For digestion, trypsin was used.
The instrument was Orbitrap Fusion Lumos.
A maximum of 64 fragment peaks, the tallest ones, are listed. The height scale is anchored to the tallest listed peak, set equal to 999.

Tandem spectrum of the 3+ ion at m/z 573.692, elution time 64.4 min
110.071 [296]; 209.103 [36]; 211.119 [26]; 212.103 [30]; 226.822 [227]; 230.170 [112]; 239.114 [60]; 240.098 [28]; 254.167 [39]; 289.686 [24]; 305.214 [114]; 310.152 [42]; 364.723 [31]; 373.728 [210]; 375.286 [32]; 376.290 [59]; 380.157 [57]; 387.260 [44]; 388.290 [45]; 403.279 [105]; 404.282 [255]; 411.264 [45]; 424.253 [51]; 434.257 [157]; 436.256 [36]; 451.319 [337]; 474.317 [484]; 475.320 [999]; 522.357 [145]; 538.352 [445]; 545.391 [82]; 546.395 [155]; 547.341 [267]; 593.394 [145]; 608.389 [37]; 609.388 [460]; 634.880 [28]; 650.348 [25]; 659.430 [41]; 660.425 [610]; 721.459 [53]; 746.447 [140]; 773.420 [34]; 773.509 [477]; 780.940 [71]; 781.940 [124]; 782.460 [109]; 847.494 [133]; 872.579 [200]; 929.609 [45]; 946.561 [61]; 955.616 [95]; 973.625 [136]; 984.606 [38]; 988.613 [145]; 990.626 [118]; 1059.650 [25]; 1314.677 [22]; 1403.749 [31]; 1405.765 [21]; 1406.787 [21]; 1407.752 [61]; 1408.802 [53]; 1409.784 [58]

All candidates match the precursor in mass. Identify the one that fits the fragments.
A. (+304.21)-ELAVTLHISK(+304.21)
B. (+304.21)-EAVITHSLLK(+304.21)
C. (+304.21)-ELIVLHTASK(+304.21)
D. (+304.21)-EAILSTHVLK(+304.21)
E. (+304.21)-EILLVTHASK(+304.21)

E

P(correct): 99%
Marked peaks:
| m/z | ion |
|---|---|
| 451.319 | y1 |
| 538.352 | y2 |
| 609.388 | y3 |
| 746.447 | y4 |
| 373.728 | y4^2 |
| 847.494 | y5 |
| 424.253 | y5^2 |
| 946.561 | y6 |
| 1059.650 | y7 |
| 434.257 | b1 |
| 547.341 | b2 |
| 660.425 | b3 |
| 773.509 | b4 |
| 872.579 | b5 |
| 973.625 | b6 |
| 634.880 | b9^2 |
| 364.723 | y4-18^2 |
| 955.616 | b6-18 |
| 209.103 | internal HA |
| 211.119 | internal TH-28 |
| 239.114 | internal TH |
| 310.152 | internal THA |
| 110.071 | immonium H |
| 305.214 | cleaved tag |